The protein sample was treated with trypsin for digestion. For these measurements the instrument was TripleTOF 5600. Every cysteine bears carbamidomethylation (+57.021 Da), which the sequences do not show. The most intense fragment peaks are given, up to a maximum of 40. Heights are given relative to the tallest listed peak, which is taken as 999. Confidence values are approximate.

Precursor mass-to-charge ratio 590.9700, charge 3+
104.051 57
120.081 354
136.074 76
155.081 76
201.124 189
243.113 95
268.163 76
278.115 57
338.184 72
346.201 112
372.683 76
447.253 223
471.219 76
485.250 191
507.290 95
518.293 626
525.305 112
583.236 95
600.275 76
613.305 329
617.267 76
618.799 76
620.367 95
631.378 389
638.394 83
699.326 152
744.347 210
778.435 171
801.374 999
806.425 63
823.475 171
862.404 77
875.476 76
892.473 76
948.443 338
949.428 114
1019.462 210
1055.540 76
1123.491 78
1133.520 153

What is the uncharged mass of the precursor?
M = (m/z − 1.00728) × 3 = 1769.888 Da.

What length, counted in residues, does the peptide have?
16 residues in total.

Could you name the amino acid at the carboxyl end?
Arginine, symbol R.

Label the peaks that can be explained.
338.184 -> y2; 485.250 -> y3; 613.305 -> y4; 744.347 -> y5; 372.683 -> y5^2; 801.374 -> y6; 948.443 -> y7; 1019.462 -> y8; 1133.520 -> y9; 155.081 -> b2; 268.163 -> b3; 525.305 -> b6; 638.394 -> b7; 823.475 -> b9; 507.290 -> b6-H2O; 620.367 -> b7-H2O; 806.425 -> b9-NH3; 201.124 -> IS internal; 104.051 -> immonium M; 120.081 -> immonium F; 136.074 -> immonium Y

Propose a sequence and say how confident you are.
  GPISVAINAFGMQFYR: near certain

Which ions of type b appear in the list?
b2, b3, b6, b7 and b9.

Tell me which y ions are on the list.
y2, y3, y4, y5, y6, y7, y8 and y9.

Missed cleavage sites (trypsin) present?
No missed sites.